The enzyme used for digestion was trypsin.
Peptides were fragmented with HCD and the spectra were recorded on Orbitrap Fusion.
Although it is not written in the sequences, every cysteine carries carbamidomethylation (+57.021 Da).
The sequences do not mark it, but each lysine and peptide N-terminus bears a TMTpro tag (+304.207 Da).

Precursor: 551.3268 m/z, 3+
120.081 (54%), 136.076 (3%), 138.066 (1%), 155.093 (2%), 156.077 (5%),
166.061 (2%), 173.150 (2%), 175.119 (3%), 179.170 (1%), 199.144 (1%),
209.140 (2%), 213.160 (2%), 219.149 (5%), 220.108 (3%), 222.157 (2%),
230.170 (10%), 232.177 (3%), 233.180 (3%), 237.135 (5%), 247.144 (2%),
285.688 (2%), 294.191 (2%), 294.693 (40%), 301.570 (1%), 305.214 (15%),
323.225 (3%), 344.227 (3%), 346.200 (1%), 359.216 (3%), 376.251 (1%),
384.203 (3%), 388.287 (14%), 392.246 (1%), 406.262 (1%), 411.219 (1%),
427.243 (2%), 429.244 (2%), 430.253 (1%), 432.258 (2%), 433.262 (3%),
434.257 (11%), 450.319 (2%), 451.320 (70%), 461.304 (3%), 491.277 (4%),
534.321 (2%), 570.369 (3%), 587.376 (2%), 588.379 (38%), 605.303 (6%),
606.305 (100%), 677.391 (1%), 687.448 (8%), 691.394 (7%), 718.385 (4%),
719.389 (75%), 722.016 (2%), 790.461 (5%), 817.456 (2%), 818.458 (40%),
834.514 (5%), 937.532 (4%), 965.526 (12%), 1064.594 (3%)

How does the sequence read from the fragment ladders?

The neutral mass of the precursor (m/z 551.3268, 3+) is 1650.959 Da.

Series: y; read from: C-terminus; start: water plus a proton (19.018):
y1 451.320: +432.302 = K(+304.21)
y2 588.379: +137.059 = H
y3 687.448: +99.069 = V
y4 834.514: +147.066 = F
Last y -> MH+ (whole peptide): 817.45 = a stretch that the mass alone does not identify

Reading from the N-terminal end, the b series starts at a proton (1.007):
b1 434.257: +433.250 = E with the terminal +304.21
b2 491.277: +57.020 = G
b3 606.305: +115.028 = D
b4 719.389: +113.084 = L/I
b5 818.458: +99.069 = V
b6 965.526: +147.068 = F
b7 1064.594: +99.068 = V
From the final b ion to the whole peptide (MH+ minus water): 569.36 = a gap (could be H + K(+304.21), in either order)

Peptide match EGDIVFVHK; calc. mass 1650.959 Da. Caveat: nothing in these steps tells L from I.

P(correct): 99%
Labelled peaks:
y1: 451.320
y2: 588.379
y2 2+: 294.693
y3: 687.448
y3 2+: 344.227
y4: 834.514
b1: 434.257
b2: 491.277
b3: 606.305
b4: 719.389
b5: 818.458
b6: 965.526
b7: 1064.594
y2-H2O: 570.369
a1: 406.262
a4: 691.394
a5: 790.461
a6: 937.532
int VH-CO: 209.140
int IV: 213.160
int VF-CO: 219.149
int VH: 237.135
int VF: 247.144
int FVH: 384.203
imm F: 120.081
tag ion: 305.214